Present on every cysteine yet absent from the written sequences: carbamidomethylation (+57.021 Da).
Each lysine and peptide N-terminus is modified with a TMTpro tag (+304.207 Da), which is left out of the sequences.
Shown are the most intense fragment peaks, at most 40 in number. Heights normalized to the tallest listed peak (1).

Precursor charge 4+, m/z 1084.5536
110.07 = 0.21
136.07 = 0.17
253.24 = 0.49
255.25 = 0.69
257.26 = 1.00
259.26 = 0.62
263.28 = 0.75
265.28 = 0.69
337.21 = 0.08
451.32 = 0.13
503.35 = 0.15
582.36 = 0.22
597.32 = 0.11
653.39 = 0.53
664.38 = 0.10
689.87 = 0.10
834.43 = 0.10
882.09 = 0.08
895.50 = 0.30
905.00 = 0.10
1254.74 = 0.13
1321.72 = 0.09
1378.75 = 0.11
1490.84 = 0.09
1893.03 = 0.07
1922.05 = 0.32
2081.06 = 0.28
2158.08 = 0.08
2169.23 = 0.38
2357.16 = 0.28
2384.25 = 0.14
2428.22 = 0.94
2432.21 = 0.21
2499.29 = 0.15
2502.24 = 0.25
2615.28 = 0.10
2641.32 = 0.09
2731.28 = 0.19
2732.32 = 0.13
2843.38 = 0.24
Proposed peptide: VVPENLGLQEGTHELCYNAACALIGQGQLNQAMK (probable, 90%)
Elemental formula: C174[13C]14H306N48[15N]4O58S3
Precursor error: -5.9 ppm
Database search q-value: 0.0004
Neutral mass: 4334.185 Da
Residues the ladder does not order: V1-V2, P3-Q9, E10-C16, Y17-A22, Q26-L29, N30-Q31
Fragment ions:
mz,ion
653.39,y3
895.50,y5
2081.06,b16
582.36,y2
110.07,imm H
2731.28,b22
503.35,b2
451.32,y1
1254.74,b9
1378.75,y10
689.87,y10^2
1321.72,y9

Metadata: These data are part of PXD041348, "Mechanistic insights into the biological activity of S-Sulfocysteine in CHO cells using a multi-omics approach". The material is from Cricetulus griseus. The sample: run type: fraction series; strain: CHO-K1 GS; material: cells; extract: tryptic peptides, high pH reversed-phase fraction; fraction: fraction 4. Enzyme used for proteolysis: trypsin. Acquisition was done on timsTOF Pro.